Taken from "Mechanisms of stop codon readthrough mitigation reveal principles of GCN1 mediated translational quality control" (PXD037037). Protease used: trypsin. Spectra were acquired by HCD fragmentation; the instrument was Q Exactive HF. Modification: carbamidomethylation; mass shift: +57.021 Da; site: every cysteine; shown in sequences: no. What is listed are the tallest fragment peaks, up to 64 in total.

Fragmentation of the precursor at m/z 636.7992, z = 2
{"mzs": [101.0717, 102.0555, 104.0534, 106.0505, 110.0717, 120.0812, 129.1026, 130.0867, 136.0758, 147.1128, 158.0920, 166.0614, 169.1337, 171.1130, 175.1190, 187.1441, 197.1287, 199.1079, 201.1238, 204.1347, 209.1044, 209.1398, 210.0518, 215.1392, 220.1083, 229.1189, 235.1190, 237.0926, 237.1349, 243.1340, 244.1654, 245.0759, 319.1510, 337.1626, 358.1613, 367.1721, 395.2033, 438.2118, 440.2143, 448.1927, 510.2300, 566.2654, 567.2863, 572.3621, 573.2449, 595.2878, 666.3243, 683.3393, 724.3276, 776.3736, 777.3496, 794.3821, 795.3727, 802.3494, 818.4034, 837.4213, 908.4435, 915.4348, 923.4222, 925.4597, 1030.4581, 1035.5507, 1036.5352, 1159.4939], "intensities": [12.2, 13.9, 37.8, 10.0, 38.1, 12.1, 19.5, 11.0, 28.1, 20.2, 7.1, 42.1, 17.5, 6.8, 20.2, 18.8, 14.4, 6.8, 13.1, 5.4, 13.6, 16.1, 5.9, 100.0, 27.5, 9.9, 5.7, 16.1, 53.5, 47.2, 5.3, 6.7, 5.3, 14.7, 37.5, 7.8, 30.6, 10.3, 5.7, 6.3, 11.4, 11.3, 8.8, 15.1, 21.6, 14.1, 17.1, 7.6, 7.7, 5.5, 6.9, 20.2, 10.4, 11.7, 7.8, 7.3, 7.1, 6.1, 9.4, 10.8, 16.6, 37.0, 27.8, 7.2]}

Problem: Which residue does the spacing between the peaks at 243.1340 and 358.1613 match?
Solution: Gap of 115.0273 observed, consistent with residue mass 115.0269 for aspartate (D).

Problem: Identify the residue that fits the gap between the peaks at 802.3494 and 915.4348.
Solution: The residue mass of leucine or isoleucine (L/I) is 113.0841, which matches the gap of 113.0854.

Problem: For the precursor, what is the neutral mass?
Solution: 1271.584 Da, from (m/z − 1.00728) × 2.

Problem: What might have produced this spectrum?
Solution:
* IEDLTQHAQMS	high

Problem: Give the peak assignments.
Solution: Imm-Q 101.0717 | Imm-E 102.0555 | Imm-M 104.0534 | y1 106.0505 | Imm-H 110.0717 | a2 215.1392 | y2 237.0926 | b2 243.1340 | internal QHA 337.1626 | b3 358.1613 | internal TQH 367.1721 | internal TQHA 438.2118 | y5 573.2449 | y7 802.3494 | b7 837.4213 | b8 908.4435 | y8 915.4348 | y9 1030.4581 | y10 1159.4939

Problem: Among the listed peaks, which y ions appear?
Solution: y1, y2, y5, y7, y8, y9 and y10.

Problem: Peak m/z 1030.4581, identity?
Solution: The peak at m/z 1030.4581 is the ion y9, which here means the last 9 residues (DLTQHAQMS), charge 1+.

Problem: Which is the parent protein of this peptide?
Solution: Nascent polypeptide-associated complex subunit alpha (icd-2, Q86S66, Caenorhabditis elegans), residues 114 to 124.

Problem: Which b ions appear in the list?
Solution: b2, b3, b7 and b8.